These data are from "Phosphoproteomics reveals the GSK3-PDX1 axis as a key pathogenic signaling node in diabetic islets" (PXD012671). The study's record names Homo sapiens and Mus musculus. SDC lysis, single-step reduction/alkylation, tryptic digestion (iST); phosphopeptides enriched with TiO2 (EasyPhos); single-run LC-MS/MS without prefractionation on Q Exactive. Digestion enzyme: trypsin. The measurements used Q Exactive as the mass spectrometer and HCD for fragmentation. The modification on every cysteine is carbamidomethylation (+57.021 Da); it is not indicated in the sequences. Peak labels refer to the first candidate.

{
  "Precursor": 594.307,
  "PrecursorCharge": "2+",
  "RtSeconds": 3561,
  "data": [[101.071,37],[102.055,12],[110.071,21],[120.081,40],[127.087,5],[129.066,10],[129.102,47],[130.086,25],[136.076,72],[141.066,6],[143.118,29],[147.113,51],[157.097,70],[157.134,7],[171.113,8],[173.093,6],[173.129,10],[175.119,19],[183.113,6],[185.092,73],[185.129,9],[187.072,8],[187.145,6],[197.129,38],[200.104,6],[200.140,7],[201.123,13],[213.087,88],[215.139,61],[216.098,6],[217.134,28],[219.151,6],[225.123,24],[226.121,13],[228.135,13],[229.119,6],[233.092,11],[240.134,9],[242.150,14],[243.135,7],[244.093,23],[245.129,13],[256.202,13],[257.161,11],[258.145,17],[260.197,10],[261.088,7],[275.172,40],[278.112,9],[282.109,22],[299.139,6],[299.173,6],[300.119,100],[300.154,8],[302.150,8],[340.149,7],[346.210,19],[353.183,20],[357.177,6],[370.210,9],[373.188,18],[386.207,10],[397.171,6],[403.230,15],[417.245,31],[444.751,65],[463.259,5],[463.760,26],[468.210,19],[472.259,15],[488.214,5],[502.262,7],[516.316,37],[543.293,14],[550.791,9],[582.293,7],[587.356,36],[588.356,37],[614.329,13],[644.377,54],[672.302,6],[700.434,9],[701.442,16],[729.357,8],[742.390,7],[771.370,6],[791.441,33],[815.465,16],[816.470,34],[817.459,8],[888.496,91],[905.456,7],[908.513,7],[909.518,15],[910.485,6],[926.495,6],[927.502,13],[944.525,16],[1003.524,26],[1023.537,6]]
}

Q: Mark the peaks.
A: imm. Q (101.071); imm. F (120.081); GA internal (129.066); y1-H2O+ (129.102); y1-NH3+ (130.086); AV-CO internal (143.118); y1+ (147.113); a2+ (157.097); AV internal (171.113); b2+ (185.092); AQ internal (200.104); PD internal (213.087); PF-CO internal (217.134); GAV internal (228.135); AVA internal (242.150); PF internal (245.129); y2-H2O+ (257.161); y2-NH3+ (258.145); y2+ (275.172); b3-H2O+ (282.109); GAVA internal (299.173); b3+ (300.119); PFG internal (302.150); y3+ (346.210); VAAQ internal (370.210); PFGA internal (373.188); b4+ (397.171); y4+ (417.245); y9++ (444.751); PFGAV internal (472.259); y10++ (502.262); y5+ (516.316); PFGAVA internal (543.293); y11++ (550.791); y6+ (587.356); y7+ (644.377); b7+ (672.302); b8+ (771.370); y8+ (791.441); y9+ (888.496); y10+ (1003.524)

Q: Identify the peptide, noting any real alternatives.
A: SPDPFGAVAAQK, very high

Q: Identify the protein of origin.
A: TSC22 domain family protein 4 (TSC22D4, Q9Y3Q8, Homo sapiens), residues 279 to 290.